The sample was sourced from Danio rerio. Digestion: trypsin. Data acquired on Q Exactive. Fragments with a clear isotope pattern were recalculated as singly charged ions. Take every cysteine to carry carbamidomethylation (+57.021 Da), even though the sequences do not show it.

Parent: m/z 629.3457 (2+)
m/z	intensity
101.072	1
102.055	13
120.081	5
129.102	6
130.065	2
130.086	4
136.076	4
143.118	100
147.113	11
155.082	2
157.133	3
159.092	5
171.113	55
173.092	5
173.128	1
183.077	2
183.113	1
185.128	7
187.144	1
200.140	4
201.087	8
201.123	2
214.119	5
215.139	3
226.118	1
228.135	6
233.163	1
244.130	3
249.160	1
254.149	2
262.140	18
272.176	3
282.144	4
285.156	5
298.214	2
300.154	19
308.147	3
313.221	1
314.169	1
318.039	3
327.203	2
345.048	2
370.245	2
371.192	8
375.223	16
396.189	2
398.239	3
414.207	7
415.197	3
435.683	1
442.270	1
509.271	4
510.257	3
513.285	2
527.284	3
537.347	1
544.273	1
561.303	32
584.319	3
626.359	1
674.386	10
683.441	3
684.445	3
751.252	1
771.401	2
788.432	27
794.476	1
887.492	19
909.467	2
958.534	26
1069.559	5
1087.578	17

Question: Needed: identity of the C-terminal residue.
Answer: Lysine (K)

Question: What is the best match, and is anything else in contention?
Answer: GLEAVNIWLDK, 99%

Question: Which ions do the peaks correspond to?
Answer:
102.055 E immonium
129.102 y1-H2O
130.086 y1-NH3
143.118 a2
147.113 y1
159.092 W immonium
171.113 b2
173.092 internal EA-CO
183.077 internal EA-H2O
200.140 internal NI-CO
201.087 internal EA
214.119 internal VN
228.135 internal NI
244.130 y2-H2O
262.140 y2
282.144 b3-H2O
285.156 internal AVN
300.154 b3
314.169 internal LEA
327.203 internal VNI
371.192 b4
375.223 y3
398.239 internal AVNI
415.197 internal WLD
513.285 internal VNIW
544.273 y4-NH3
561.303 y4
674.386 y5
771.401 y6-NH3
788.432 y6
887.492 y7
958.534 y8
1069.559 y9-H2O
1087.578 y9

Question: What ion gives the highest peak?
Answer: At m/z 143.118: a2, corresponding to the first 2 residues (GL), charge 1+, minus CO.